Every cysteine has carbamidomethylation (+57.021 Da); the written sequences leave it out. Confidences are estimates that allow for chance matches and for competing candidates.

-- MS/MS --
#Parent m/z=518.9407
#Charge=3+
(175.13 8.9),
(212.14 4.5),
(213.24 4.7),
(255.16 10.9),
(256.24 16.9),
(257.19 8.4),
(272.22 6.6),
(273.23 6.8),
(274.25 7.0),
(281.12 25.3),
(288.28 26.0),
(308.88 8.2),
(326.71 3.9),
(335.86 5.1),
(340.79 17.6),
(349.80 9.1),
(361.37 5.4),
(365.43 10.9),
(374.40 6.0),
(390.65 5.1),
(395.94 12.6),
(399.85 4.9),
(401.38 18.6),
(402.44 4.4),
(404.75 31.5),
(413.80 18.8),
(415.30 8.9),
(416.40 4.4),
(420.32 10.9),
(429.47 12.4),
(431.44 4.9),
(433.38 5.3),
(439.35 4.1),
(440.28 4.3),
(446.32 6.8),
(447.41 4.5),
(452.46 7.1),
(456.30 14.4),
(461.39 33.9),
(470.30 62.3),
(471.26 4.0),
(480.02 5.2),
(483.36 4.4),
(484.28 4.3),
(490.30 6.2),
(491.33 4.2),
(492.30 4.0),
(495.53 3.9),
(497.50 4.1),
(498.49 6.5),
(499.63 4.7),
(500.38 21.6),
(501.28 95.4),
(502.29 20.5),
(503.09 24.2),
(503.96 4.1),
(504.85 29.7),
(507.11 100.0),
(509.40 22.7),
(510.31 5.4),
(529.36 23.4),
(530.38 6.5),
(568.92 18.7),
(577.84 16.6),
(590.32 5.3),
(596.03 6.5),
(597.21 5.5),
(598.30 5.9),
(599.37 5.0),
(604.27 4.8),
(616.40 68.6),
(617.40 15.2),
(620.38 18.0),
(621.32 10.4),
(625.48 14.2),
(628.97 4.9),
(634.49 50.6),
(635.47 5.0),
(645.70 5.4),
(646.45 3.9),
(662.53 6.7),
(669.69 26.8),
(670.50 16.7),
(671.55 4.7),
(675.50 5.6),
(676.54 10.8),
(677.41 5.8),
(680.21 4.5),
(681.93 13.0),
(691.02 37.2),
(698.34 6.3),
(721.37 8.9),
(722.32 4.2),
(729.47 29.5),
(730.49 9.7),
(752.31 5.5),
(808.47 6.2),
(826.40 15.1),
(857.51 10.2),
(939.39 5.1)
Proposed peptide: EHGCLTQLSQLLR
P(correct): 99%
PTMs: only the fixed ones
Elemental formula: C65H111N21O21S
Explained intensity: 47%
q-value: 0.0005
Precursor neutral mass: 1553.800 Da
Fragment ions: 175.13 [y1+], 288.28 [y2+], 401.38 [y3+], 529.36 [y4+], 616.40 [y5+], 308.88 [y5++], 729.47 [y6+], 365.43 [y6++], 857.51 [y7+], 429.47 [y7++], 698.34 [b6+], 349.80 [b6++], 826.40 [b7+], 413.80 [b7++], 939.39 [b8+], 470.30 [b8++], 577.84 [b10++], 634.49 [b11++], 691.02 [b12++], 420.32 [y7-H2O++], 340.79 [b6-H2O++], 404.75 [b7-H2O++], 461.39 [b8-H2O++], 504.85 [b9-H2O++], 568.92 [b10-H2O++], 625.48 [b11-H2O++], 681.93 [b12-H2O++], 402.44 [y3+ iso1], 530.38 [y4+ iso1], 617.40 [y5+ iso1], 730.49 [y6+ iso1]

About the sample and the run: Sample: Magallana gigas. Experimental condition: material: gill mitochondria; extract: phosphoprotein-enriched mitochondrial proteins. The proteins had been digested by trypsin. Expect fragment mass errors of up to 0.5 m/z.